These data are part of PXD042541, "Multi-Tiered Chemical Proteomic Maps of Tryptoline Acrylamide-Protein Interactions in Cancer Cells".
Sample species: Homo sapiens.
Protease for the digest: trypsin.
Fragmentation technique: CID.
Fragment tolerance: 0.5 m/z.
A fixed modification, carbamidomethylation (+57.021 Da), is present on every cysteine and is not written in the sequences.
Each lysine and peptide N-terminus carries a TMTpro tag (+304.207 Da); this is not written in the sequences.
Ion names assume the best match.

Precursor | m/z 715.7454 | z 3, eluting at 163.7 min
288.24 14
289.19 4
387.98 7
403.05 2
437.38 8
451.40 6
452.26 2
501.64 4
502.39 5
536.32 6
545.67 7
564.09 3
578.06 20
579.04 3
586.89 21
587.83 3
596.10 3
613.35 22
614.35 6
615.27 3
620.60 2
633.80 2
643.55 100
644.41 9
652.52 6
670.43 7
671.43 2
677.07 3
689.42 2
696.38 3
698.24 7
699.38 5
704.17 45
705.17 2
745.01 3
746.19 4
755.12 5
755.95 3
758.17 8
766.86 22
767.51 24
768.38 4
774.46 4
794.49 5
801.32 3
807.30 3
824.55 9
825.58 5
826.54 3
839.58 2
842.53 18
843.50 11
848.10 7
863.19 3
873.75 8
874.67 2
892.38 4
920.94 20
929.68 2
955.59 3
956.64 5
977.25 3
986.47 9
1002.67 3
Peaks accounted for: 288.24: y2, 613.35: y5, 842.53: y7, 955.59: y8, 774.46: b5, 873.75: b6, 1002.67: b7, 766.86: b12²⁺, 986.47: b16²⁺, 824.55: y7-H2O, 586.89: b9-H2O²⁺, 643.55: b10-H2O²⁺, 758.17: b12-H2O²⁺, 920.94: b15-H2O²⁺ or b15-NH3²⁺, 614.35: y5 isotope, 843.50: y7 isotope, 874.67: b6 isotope
Match: GLVEAVESTLQTPLDIR (confidence 90%)
Modified residues: only the fixed ones | Formula: C88[13C]7H162N22[15N]2O31 | Share of listed intensity explained: 51% | Cleavages seen: 8 of 16 | Protein: Tripartite motif-containing protein 14 (TRIM14, Q14142) | Precursor neutral mass: 2144.214 Da | Stretches of unproven order: G1-A5, S8-T9, Q11-T12, P13-D15